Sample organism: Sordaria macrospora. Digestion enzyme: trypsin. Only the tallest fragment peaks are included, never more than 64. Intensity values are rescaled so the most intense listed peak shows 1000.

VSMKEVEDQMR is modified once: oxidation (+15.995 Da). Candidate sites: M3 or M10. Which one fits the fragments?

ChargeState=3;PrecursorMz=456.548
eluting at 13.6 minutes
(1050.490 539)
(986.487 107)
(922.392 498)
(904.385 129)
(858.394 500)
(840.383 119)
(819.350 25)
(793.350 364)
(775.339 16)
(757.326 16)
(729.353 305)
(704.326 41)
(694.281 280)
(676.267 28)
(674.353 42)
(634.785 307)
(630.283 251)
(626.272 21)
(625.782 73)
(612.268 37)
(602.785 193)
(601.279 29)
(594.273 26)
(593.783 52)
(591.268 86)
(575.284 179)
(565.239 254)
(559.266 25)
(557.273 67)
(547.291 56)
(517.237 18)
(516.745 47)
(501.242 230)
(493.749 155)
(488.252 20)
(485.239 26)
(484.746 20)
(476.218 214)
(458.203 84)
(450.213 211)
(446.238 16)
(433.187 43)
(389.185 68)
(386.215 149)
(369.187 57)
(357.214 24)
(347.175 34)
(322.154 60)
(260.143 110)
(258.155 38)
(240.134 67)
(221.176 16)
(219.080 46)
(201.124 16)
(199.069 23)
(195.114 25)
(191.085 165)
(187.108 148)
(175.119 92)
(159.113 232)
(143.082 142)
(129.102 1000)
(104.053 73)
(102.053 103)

ion(s): y(6) at 793.350, y(7) at 922.392 and y(8) at 1050.490 | fits: M10 | does not fit: M3. The site turns out to be M10: VSMKEVEDQM(+15.99)R.

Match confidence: 99%
Assignments: {"1050.490": "y(8)", "858.394": "y(7)-64", "922.392": "y(7)", "793.350": "y(6)", "634.785": "y(10)(2+)", "729.353": "y(6)-64", "694.281": "y(5)", "565.239": "y(4)", "630.283": "y(5)-64", "159.113": "a(2)", "501.242": "y(4)-64", "476.218": "int(SMKE)", "450.213": "y(3)", "602.785": "y(10)-64(2+)", "575.284": "b(5)", "191.085": "int(SM-28)", "386.215": "y(3)-64", "187.108": "b(2)", "904.385": "y(7)-18", "260.143": "int(MK)", "986.487": "y(8)-64", "102.053": "imm. E", "175.119": "y(1)", "591.268": "y(9)(2+)", "104.053": "imm. M", "625.782": "y(10)-18(2+)", "389.185": "int(MKE)", "557.273": "b(5)-18", "322.154": "y(2)", "547.291": "a(5)", "516.745": "y(8)-18(2+)", "219.080": "int(SM)", "433.187": "y(3)-17", "674.353": "b(6)", "258.155": "y(2)-64", "347.175": "int(SMK)", "676.267": "y(5)-18", "559.266": "y(9)-64(2+)", "357.214": "int(KEV)", "626.272": "y(10)-17(2+)", "488.252": "int(MKEV)", "517.237": "y(8)-17(2+)", "775.339": "y(6)-18", "446.238": "b(4)"}